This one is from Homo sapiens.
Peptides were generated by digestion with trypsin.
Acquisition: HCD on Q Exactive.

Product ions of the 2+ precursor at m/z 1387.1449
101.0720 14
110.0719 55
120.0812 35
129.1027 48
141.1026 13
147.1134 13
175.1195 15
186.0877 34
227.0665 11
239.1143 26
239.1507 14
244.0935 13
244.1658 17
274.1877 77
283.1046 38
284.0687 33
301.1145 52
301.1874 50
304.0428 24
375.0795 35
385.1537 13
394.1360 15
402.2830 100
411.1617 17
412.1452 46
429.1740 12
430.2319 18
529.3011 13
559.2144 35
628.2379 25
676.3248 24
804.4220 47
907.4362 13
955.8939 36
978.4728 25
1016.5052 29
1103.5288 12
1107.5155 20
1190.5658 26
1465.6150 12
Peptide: QDGQFSVLFTK[+57.0215]C[+57.0215]DSSPDSAEDVRK (35%)
Neutral mass: 2772.275 Da
Fragment annotation: {"101.0720": "a(1)", "120.0812": "Imm-F", "129.1027": "y(1)-H2O", "147.1134": "y(1)", "186.0877": "int. GQ", "227.0665": "b(2)-NH3", "244.0935": "b(2)", "283.1046": "b(3)-H2O", "301.1145": "b(3)", "402.2830": "y(3)", "411.1617": "b(4)-H2O", "412.1452": "b(4)-NH3", "429.1740": "b(4)", "559.2144": "b(5)-NH3", "804.4220": "y(7)", "1016.5052": "y(9)", "1103.5288": "y(10)", "1190.5658": "y(11)", "1465.6150": "y(13)"}